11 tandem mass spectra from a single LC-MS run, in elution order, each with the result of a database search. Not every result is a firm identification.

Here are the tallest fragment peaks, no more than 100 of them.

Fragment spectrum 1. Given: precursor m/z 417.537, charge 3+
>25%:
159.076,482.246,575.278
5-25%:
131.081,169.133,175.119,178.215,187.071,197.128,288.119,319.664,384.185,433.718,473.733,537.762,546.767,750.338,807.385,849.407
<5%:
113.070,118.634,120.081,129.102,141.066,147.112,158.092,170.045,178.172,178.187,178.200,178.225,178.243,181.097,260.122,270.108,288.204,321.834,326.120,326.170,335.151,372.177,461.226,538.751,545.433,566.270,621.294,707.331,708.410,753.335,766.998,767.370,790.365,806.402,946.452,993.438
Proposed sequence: TGEPVEFRC(+57.02)R
Assignment confidence: high
Modifications: carbamidomethylation on C9 | Monoisotopic mass: 1249.5874 Da | Explained intensity: 83% | Cleavages seen: 8 of 9 | Observed mass: 1249.589 Da | Order not fixed by the main ion series: F7-R8
Annotation:
y7++: 482.246
y9++: 575.278
b2: 159.076
a2: 131.081
y5-NH3: 750.338
int PV-CO: 169.133
y4++: 319.664
y6++: 433.718
y8-H2O++: 537.762
y8++: 546.767
y1: 175.119
int GE: 187.071
y7-NH3++: 473.733
int PV: 197.128
y6-NH3: 849.407
y5++: 384.185
b3: 288.119
y4-NH3: 621.294
y7-NH3: 946.452
int EPV: 326.170
y9-H2O++: 566.270
b2-H2O: 141.066
y2: 335.151
y7+++: 321.834
b9++: 538.751
y5: 767.370
b3-H2O: 270.108
Imm-F: 120.081
a3: 260.122
y1-NH3: 158.092

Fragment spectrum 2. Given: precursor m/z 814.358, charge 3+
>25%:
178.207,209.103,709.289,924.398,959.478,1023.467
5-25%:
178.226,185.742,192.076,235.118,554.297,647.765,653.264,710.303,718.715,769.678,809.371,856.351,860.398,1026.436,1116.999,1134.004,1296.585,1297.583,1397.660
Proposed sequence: AHGEGQEFSTTC(+57.02)LVDEEEM(+15.99)KK
Assignment confidence: fairly high
Modifications: carbamidomethylation on C12 and oxidation on M19 | Monoisotopic mass: 2440.0523 Da | Explained intensity: 53% | Cleavages seen: 8 of 20 | Observed mass: 2440.052 Da | Order not fixed by the main ion series: A1-H2, G3-E7, S9-T11, E16-K21
Annotation:
y8: 1023.467
b2: 209.103
y7: 924.398
b7: 709.289
y7-CH4SO: 860.398
y6: 809.371
b8: 856.351
y19++: 1116.999
y10 isotope: 1297.583
y10: 1296.585
b10-H2O: 1026.436
b12++: 653.264

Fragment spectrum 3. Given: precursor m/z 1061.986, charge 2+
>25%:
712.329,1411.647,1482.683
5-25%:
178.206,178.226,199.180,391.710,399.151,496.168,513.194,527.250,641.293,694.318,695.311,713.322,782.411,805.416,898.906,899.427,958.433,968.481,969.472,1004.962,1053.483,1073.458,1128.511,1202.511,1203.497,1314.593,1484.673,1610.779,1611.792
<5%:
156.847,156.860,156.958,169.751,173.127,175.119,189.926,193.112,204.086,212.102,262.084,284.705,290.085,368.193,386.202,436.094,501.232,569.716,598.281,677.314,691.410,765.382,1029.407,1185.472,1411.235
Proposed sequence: NPDGEKAPWC(+57.02)YTTNSQVR
Assignment confidence: high
Modifications: carbamidomethylation on C10 | Monoisotopic mass: 2121.9538 Da | Explained intensity: 58% | Cleavages seen: 10 of 17 | Observed mass: 2121.957 Da | Order not fixed by the main ion series: D3-E5, T12-V17
Annotation:
y11: 1411.647
y12: 1482.683
b7: 712.329
b7-H2O: 694.318
precursor-NH3++: 1053.483
b5: 513.194
b6: 641.293
y8: 968.481
y13 isotope: 1611.792
int PDGE: 399.151
y7: 805.416
y9: 1128.511
y13: 1610.779
b5-NH3: 496.168
y17++: 1004.962
y10: 1314.593
int PDGEK: 527.250
int GEKA: 386.202
y1: 175.119
int PDGEKA: 598.281
b2: 212.102

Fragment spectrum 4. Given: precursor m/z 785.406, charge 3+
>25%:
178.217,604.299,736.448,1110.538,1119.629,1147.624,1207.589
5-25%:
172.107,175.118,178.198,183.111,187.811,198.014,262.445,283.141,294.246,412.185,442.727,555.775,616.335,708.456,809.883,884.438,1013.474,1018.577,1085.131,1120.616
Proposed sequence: LRPGLGAAPGQEPPEHMAELQR
Assignment confidence: fairly high
Modifications: none | Monoisotopic mass: 2353.1961 Da | Explained intensity: 73% | Cleavages seen: 8 of 21 | Observed mass: 2353.196 Da | Order not fixed by the main ion series: L1-A8, P9-Q11, H16-M17, A18-Q21
Annotation:
y10++: 604.299
b12: 1147.624
y10: 1207.589
b8: 736.448
y9: 1110.538
a12: 1119.629
y9++: 555.775
b11: 1018.577
a8: 708.456
y7: 884.438
int PGQ: 283.141
y14++: 809.883
y1: 175.118
y8: 1013.474
y5: 616.335
y7++: 442.727
int PGQE: 412.185

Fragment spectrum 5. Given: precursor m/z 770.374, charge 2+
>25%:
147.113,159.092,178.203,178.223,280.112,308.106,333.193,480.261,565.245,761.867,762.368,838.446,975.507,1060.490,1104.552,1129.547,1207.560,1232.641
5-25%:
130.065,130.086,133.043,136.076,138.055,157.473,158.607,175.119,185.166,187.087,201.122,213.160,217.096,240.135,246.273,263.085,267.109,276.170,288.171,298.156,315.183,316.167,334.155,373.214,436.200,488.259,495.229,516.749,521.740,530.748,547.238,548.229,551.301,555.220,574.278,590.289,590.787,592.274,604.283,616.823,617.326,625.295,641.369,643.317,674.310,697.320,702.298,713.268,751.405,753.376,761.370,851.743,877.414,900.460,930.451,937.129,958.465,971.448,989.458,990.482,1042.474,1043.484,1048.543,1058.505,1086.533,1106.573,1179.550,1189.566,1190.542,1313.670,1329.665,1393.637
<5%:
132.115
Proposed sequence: C(+57.02)FKEHSSLAFWK
Assignment confidence: high
Modifications: carbamidomethylation on C1 | Monoisotopic mass: 1538.7340 Da | Explained intensity: 68% | Cleavages seen: 9 of 11 | Observed mass: 1538.733 Da | Order not fixed by the main ion series: C1-F2, S7-L8
Annotation:
y2: 333.193
a2: 280.112
Imm-W: 159.092
b10: 1207.560
y8: 975.507
y1: 147.113
y9: 1104.552
y7: 838.446
precursor-NH3++ isotope: 762.368
b9: 1060.490
y3: 480.261
precursor-NH3++: 761.867
b4: 565.245
b2: 308.106
y10: 1232.641
y4: 551.301
y1-NH3: 130.086
y2-NH3: 316.167
precursor-H2O++: 761.370
b10-NH3: 1190.542
b10++: 604.283
b9++: 530.748
y10++ isotope: 617.326
y10++: 616.823
b11: 1393.637
y9-H2O: 1086.533
b4-H2O: 547.238
b5: 702.298
b8: 989.458
a1: 133.043
a5: 674.310
b11++: 697.320
b3: 436.200
b8++: 495.229
y6: 751.405
b9-H2O: 1042.474
b8-H2O: 971.448
y2-H2O: 315.183
b9-H2O++: 521.740
int FW: 334.155
y8++: 488.259
int FK: 276.170
int EH: 267.109
int SL: 201.122

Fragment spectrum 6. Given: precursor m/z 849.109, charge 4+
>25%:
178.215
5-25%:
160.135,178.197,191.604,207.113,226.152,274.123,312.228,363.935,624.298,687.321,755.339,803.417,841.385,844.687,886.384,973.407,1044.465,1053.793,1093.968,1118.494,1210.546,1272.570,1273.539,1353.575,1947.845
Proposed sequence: FSPENTRM(+15.99)EPFYKADGESC(+57.02)SASMMYQEGK
Assignment confidence: low
Observed mass: 3392.407 Da
Annotation:
y8: 973.407
y6: 755.339
y9: 1044.465
y5: 624.298
a2: 207.113
y27+++: 1053.793
y7: 886.384

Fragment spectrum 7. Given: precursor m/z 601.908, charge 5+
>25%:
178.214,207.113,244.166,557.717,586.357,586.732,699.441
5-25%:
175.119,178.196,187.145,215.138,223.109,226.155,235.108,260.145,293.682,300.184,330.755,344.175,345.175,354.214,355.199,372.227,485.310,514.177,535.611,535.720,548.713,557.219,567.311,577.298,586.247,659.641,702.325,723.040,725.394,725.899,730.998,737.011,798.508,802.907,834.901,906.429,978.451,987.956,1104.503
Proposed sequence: FSYSSGHVHLSSENKFQNSAVLTIQPK
Assignment confidence: fairly high
Modifications: none | Monoisotopic mass: 3004.5043 Da | Explained intensity: 38% | Cleavages seen: 7 of 26 | Observed mass: 3004.504 Da | Order not fixed by the main ion series: F1-S2, Y3-A20, P26-K27
Annotation:
y5: 586.357
y6: 699.441
y2: 244.166
a2: 207.113
y4: 485.310
b2: 235.108
y7: 798.508
y3: 372.227
y3-H2O: 354.214
y3-NH3: 355.199
b20++: 1104.503
y5++: 293.682
y2-H2O: 226.155

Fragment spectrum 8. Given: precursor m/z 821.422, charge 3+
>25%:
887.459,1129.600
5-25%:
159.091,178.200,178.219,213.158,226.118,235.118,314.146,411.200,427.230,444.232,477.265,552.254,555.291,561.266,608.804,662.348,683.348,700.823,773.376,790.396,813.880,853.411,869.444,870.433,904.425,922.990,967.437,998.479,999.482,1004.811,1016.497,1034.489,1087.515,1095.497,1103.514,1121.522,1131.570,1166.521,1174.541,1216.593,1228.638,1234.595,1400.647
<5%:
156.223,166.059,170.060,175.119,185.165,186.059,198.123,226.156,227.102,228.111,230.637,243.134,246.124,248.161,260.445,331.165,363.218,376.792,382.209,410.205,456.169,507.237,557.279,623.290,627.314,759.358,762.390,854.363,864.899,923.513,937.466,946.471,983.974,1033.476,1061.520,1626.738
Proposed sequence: AGGQIQQTSYSIVLEPQGQTQTK
Assignment confidence: high
Modifications: none | Monoisotopic mass: 2461.2449 Da | Explained intensity: 59% | Cleavages seen: 14 of 22 | Observed mass: 2461.244 Da | Order not fixed by the main ion series: A1-Q4, T8-Y10, G18-Q19, T20-Q21, T22-K23
Annotation:
y8: 887.459
y10: 1129.600
b11-H2O: 1103.514
y9: 1016.497
y8++: 444.232
y6: 662.348
b11: 1121.522
b12-H2O: 1216.593
int PQ: 226.118
y9-NH3: 999.482
b5: 427.230
b12: 1234.595
y8-NH3: 870.433
y4: 477.265
b6: 555.291
y9-H2O: 998.479
y8-H2O: 869.444
y7-NH3: 773.376
y7: 790.396
b9-H2O: 853.411
b7: 683.348
int IV: 213.158
b10: 1034.489
y11: 1228.638
int PQGQ: 411.200
b4: 314.146
int IV-CO: 185.165
y2: 248.161
int LE: 243.134
b5-NH3: 410.205
int EP: 227.102
int PQ-CO: 198.123

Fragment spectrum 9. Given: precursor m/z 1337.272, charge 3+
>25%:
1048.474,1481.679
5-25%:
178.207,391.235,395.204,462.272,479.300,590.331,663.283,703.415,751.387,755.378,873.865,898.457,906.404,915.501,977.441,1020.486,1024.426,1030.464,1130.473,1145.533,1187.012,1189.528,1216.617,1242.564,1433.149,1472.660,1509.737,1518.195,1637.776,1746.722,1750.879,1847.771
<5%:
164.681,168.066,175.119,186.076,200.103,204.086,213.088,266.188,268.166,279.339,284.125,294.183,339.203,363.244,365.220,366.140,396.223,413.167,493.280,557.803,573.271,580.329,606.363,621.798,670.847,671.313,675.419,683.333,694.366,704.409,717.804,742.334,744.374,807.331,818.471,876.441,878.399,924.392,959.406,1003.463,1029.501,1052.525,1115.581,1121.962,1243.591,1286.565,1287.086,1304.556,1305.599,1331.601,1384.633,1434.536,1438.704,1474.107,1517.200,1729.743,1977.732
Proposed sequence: KC(+57.02)SGTEGSVAAPPPVAQLPDAETPSEEDC(+57.02)MFGNGKGYR
Assignment confidence: high
Modifications: carbamidomethylation on C2 and carbamidomethylation on C29 | Monoisotopic mass: 4008.7928 Da | Explained intensity: 76% | Cleavages seen: 23 of 37 | Observed mass: 4008.794 Da | Order not fixed by the main ion series: K1-E6, G7-S8, P14-V15, P19-D20, A21-E22, P24-E27, G34-K35, G36-Y37
Annotation:
b11: 1048.474
y27++: 1481.679
y15: 1746.722
int PPPVAQ: 590.331
b10: 977.441
y20++: 1130.473
int PPPV: 391.235
b11-H2O: 1030.464
b12: 1145.533
y10: 1189.528
y15++: 873.865
int PPPVA: 462.272
y26++: 1433.149
b18: 1750.879
b9: 906.404
y7: 751.387
y21++: 1187.012
y18++: 1024.426
y16: 1847.771
a11: 1020.486
b17: 1637.776
b16++: 755.378
b16: 1509.737
b13: 1242.564
y8: 898.457
b6: 663.283
y27-H2O++: 1472.660
y3: 395.204
y16++: 924.392
int PDAE: 413.167
y6: 694.366
y11: 1304.556
y25++: 1384.633
y28++: 1517.200
b8: 807.331
b15: 1438.704
b13++: 621.798
y9: 1029.501
int PPVAQ: 493.280
y5: 580.329
precursor-NH3+++: 1331.601
int PPVAQL: 606.363
y1: 175.119
b12++: 573.271
y20-NH3++: 1121.962
y23++: 1286.565
int PVA: 268.166
int PDA: 284.125
int PVAQ: 396.223
int PD: 213.088
int PPVA: 365.220
int AQ: 200.103
int PPV: 294.183
int QLP: 339.203

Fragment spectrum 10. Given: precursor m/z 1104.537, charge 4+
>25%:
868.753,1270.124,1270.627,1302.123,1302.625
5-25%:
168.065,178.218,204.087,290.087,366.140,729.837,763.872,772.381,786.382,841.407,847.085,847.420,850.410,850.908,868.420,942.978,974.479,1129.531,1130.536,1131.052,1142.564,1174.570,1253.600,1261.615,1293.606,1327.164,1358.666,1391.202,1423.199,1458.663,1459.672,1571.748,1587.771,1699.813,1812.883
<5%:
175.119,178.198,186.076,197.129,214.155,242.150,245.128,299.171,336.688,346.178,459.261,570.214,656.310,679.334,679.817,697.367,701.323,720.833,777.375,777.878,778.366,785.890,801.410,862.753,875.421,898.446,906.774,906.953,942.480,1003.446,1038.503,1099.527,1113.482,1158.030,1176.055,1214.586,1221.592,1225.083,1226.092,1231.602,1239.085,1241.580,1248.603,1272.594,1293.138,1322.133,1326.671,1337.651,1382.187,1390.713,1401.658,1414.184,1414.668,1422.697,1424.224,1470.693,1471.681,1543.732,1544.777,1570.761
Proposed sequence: TPFITHPGYDTGNGIQLPGTSGQQPTVGQQM(+15.99)IFEEHGFRR
Assignment confidence: high
Modifications: oxidation on M31 | Monoisotopic mass: 4414.1189 Da | Explained intensity: 65% | Cleavages seen: 20 of 39 | Observed mass: 4414.119 Da | Order not fixed by the main ion series: T1-F3, T5-H6, P7-D10, T11-N13, G22-Q23, P25-T26, V27-Q30, M31-E34, H36-R39
Annotation:
y23++ isotope: 1302.625
y23-CH4SO++ isotope: 1270.627
y23++: 1302.123
y23-CH4SO++: 1270.124
b14++: 729.837
b15: 1571.748
b16++ isotope: 850.908
y23-NH3++: 1293.606
b14 isotope: 1459.672
b14: 1458.663
y23+++: 868.420
b16++: 850.410
y16++: 974.479
y24-CH4SO++ isotope: 1327.164
b17: 1812.883
y22++: 1253.600
b15++: 786.382
y20++: 1174.570
y16-CH4SO++ isotope: 942.978
y19++: 1131.052
b10 isotope: 1130.536
b16-H2O++: 841.407
y20-CH4SO++: 1142.564
b16: 1699.813
y24++: 1358.666
b10: 1129.531
y25-NH3++: 1414.184
y16-CH4SO++: 942.480
b13: 1401.658
y14++: 875.421
y24-CH4SO++: 1326.671
b3: 346.178
b15-H2O++ isotope: 777.878
b14-H2O++: 720.833
b17++: 906.953
y17++: 1038.503
b17-NH3++: 898.446
y25++: 1422.697
b13++: 701.323
y23-H2O++: 1293.138
b6: 697.367
y1: 175.119
y22-CH4SO++: 1221.592
b4: 459.261
y5++: 336.688
y10: 1337.651
int GIQ: 299.171
b24-NH3++: 1226.092
y21++: 1225.083
b15-H2O++: 777.375
y6: 801.410

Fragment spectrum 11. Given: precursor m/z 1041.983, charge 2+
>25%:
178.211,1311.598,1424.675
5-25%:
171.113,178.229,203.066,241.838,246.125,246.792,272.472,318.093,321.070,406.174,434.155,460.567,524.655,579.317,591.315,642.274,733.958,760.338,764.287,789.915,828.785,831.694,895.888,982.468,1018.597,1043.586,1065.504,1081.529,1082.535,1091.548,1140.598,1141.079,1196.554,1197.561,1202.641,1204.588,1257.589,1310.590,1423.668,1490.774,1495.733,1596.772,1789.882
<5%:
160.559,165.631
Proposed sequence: GLSDDTALNDVRLFC(+57.02)C(+57.02)LN
Assignment confidence: fairly high
Modifications: carbamidomethylation on C15 and carbamidomethylation on C16 | Monoisotopic mass: 2081.9510 Da | Explained intensity: 26% | Cleavages seen: 8 of 17 | Observed mass: 2081.951 Da | Order not fixed by the main ion series: G1-L2, S3-A7, L13-C15, C16-N18
Annotation:
y10 isotope: 1311.598
y8 isotope: 1082.535
y7: 982.468
y10: 1310.590
y8: 1081.529
b2: 171.113
b7-H2O: 642.274
y11: 1423.668
y3: 406.174
b12: 1257.589
y9: 1196.554

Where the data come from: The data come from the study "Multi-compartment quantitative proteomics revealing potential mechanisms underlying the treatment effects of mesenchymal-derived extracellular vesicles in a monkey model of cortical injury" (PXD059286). Taxon: Macaca mulatta. The sample: material: depleted plasma; health: cortical injury of primary motor cortex; time: 14 days after injury (before second infusion). Protease: trypsin. The peptide ions were fragmented by HCD; the mass spectrometer was Orbitrap Fusion Lumos.